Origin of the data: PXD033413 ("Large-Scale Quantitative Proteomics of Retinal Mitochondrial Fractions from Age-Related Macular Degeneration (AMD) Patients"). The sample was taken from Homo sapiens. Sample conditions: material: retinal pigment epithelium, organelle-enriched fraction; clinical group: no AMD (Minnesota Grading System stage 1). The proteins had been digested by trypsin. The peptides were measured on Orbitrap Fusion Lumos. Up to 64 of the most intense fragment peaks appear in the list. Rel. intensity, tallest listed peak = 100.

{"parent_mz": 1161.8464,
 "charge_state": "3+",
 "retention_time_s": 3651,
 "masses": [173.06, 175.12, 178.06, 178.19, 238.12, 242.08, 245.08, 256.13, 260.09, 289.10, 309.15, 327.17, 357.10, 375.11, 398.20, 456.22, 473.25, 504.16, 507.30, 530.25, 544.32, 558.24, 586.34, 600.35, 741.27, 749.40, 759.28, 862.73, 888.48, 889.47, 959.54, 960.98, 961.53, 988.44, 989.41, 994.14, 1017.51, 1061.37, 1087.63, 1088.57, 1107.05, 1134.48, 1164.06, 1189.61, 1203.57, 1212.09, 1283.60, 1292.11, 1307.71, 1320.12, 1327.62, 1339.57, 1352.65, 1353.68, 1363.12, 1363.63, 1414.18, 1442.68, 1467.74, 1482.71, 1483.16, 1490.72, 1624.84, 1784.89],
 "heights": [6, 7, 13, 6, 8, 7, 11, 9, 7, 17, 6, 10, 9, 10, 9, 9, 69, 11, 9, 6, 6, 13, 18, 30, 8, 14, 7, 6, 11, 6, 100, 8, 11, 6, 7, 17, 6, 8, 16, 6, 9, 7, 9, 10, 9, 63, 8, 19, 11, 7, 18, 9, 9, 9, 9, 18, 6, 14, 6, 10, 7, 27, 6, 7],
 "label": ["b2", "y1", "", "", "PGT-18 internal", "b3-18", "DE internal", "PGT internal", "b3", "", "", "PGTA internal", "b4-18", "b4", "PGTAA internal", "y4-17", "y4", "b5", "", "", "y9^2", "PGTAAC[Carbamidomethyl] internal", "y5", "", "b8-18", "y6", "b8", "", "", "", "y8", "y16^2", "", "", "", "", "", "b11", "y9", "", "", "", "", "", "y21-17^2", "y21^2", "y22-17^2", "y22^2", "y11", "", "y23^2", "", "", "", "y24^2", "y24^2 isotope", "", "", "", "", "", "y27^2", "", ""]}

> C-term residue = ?
It is arginine (R).

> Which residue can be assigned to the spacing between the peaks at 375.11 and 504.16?
Difference 129.05, in line with glutamate (E) (residue mass 129.04).

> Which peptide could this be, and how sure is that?
DGSDEPGTAAC[Carbamidomethyl]PNGSFHC[Carbamidomethyl]TNTGYKPLYIPSNR
Conf.: high
Alternative assignments: n/a
Likely also present: C[Carbamidomethyl]QC[Carbamidomethyl]DELC[Carbamidomethyl]SYYQSC[Carbamidomethyl]C[Carbamidomethyl]TDYTAEC[Carbamidomethyl]KPQVTR [z=3] - b2 289.10, y5 600.35, y7 888.48, y8 1017.51, y10 1189.61